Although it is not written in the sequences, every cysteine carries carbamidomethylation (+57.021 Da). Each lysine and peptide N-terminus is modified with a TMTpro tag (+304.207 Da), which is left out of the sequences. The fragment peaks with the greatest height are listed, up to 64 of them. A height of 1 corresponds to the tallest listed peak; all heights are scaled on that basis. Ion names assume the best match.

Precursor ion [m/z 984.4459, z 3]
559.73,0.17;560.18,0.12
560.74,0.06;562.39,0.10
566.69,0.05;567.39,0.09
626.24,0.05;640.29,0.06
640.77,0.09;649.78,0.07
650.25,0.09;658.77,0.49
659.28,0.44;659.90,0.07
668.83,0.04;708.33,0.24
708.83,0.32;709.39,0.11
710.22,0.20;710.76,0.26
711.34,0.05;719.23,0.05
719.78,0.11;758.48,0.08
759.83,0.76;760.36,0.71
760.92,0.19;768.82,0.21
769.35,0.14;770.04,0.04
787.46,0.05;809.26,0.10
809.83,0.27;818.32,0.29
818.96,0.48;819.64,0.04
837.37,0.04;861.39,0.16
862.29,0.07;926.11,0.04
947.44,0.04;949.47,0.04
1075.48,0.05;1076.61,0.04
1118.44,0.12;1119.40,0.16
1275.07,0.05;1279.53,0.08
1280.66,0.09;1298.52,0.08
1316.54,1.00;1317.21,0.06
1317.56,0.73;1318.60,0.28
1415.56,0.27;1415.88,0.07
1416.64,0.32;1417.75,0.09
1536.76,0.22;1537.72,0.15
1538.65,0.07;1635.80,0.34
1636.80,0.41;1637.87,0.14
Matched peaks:
861.39  y(8)
1118.44  y(10)
559.73  y(10)++
1316.54  y(12)
658.77  y(12)++
1415.56  y(13)
708.33  y(13)++
837.37  y(16)++
562.39  b(2)
787.46  b(4)
947.44  b(5)
1075.48  b(6)
1279.53  b(8)
640.29  b(8)++
668.83  b(9)++
1536.76  b(11)
1635.80  b(12)
818.32  b(12)++
1298.52  y(12)-H2O
649.78  y(12)-H2O++
769.35  b(4)-H2O or b(11)++
862.29  y(8) M+1
1537.72  b(11) M+1
1636.80  b(12) M+1
Top candidate: PCPQCQGFGTVVPTPCPECAGDGR
Assignment confidence: probable
Matched intensity: 40%
Bond coverage: 10 of 23
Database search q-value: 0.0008
Protein's organism: Streptomyces formicae
Stretches of unproven order: P1-C2, P3-Q4, G7-F8, T10-V11, P13-T14, P15-C16, P17-R24

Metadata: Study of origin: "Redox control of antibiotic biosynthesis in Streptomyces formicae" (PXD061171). Sample species: Streptomyces formicae. Sample conditions: material: whole-cell biomass; medium: SFM agar; time: 5 days growth. Digestion of the proteins employed trypsin. The fragmentation method was CID, and the measurements were made on Orbitrap Eclipse. Fragment tolerance: 0.5 m/z.